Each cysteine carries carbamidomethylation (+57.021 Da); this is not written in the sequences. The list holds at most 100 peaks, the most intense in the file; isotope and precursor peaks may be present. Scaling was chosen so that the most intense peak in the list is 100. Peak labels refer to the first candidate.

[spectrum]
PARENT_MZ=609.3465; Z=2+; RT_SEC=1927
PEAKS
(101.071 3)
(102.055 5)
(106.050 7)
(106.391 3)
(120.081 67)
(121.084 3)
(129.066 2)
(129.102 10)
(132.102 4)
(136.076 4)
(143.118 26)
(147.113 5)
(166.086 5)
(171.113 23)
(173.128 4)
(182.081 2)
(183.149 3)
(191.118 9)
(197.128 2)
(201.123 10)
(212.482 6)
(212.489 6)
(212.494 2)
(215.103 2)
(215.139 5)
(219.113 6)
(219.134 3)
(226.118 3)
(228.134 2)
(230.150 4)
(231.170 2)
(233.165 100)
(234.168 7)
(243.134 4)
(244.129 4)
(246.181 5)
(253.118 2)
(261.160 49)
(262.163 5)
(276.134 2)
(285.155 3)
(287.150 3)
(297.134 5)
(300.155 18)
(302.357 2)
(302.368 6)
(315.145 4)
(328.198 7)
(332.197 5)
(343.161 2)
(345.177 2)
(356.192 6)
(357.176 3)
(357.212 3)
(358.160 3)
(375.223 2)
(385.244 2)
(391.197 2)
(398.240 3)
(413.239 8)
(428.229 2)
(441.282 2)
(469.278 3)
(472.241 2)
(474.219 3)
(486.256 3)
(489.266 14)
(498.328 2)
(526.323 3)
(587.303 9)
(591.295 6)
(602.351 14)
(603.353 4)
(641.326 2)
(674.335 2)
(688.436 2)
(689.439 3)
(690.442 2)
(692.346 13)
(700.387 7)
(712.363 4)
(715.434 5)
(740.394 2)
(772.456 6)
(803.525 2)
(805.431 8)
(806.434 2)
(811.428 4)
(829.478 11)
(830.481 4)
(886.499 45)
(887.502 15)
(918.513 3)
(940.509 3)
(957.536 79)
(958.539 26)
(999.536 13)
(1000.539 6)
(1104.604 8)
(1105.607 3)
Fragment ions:
m/z 147.113: y1
m/z 246.181: y2
m/z 375.223: y3
m/z 489.266: y4
m/z 602.351: y5
m/z 715.434: y6
m/z 772.456: y7
m/z 829.478: y8
m/z 886.499: y9
m/z 957.536: y10
m/z 1104.604: y11
m/z 261.160: b2
m/z 332.197: b3
m/z 129.102: y1-H2O
m/z 357.212: y3-H2O
m/z 472.241: y4-NH3
m/z 940.509: y10-NH3
m/z 428.229: b5-H2O
m/z 233.165: a2
m/z 101.071: int AG-CO
m/z 129.066: int AG
m/z 143.118: int GI-CO
m/z 171.113: int GI
m/z 191.118: int FA-CO
m/z 219.113: int FA
m/z 228.134: int IN
m/z 276.134: int FAG
m/z 285.155: int GGGI
m/z 343.161: int NEV
m/z 357.176: int INE
m/z 398.240: int GIIN
m/z 102.055: immonium E
m/z 120.081: immonium F
m/z 121.084: immonium F 13C
m/z 234.168: a2 13C
m/z 262.163: b2 13C
m/z 603.353: y5 13C
m/z 830.481: y8 13C
m/z 887.502: y9 13C
m/z 958.539: y10 13C
m/z 1105.607: y11 13C
Rank 1: LFAGGGIINEVK
Probability correct: 99%
Mods: none | Chemical formula: C56H92N14O16 | Theoretical neutral mass: 1216.6816 Da | Error: -2.6 ppm | Matched intensity: 69% | Neutral mass: 1216.678 Da | Order taken from the database: none

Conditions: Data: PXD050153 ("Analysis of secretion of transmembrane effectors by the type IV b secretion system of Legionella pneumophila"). The biological source of the sample is Legionella pneumophila. The proteins underwent trypsin digestion. Which instrument and fragmentation? Q Exactive and HCD.